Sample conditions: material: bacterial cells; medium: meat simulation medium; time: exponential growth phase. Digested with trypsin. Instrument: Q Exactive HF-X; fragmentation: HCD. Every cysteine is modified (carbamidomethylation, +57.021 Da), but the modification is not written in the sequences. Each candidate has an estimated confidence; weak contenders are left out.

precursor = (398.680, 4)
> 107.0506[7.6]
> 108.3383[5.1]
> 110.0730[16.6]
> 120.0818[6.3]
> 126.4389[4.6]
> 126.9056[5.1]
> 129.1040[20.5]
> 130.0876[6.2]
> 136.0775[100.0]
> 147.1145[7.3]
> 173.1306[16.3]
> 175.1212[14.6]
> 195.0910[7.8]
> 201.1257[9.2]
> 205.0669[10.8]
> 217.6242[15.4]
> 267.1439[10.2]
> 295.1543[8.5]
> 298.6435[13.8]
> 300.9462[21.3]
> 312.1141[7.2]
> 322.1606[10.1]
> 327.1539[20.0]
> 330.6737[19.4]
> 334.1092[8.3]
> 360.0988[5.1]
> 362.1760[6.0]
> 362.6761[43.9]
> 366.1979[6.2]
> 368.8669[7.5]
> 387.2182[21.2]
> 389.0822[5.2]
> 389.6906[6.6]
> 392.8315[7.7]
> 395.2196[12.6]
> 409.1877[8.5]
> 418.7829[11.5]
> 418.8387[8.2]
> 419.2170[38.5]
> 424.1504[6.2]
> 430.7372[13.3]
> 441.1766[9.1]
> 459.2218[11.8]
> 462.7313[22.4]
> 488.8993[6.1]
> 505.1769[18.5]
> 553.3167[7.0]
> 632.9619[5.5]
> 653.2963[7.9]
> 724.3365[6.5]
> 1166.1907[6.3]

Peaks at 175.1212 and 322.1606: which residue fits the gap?
Measured gap 147.0394 versus residue mass 147.0354: a match to methionine (M) with oxidation.

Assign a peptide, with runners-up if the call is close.
M[Oxidation]GEGNYSLAGHHM[Oxidation]R
ID confidence: confident

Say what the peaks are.
110.0730	imm(H)
136.0775	imm(Y)
173.1306	int. SL-CO
175.1212	y1
195.0910	int. GH
201.1257	int. SL
205.0669	b2
295.1543	y5-CH4SO++
298.6435	y4++
322.1606	y2
327.1539	y5++
330.6737	y6-CH4SO++
334.1092	b3
362.6761	y6++
387.2182	y7-CH4SO++
395.2196	y3-CH4SO
419.2170	y7++
441.1766	b5-CH4SO
459.2218	y3
462.7313	y8++
505.1769	b5
653.2963	y5
724.3365	y6

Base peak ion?
mz=136.0775; ion=imm(Y); description=the immonium ion of tyrosine

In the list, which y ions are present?
y1, y2, y3, y4, y5, y6, y7 and y8.

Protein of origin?
Class A sortase (CNY62_08550, A0A1D2LW14, Brochothrix thermosphacta), residues 126 to 139; number of other genes with the same peptide: 1.

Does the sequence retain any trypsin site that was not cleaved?
Missed cleavages: none.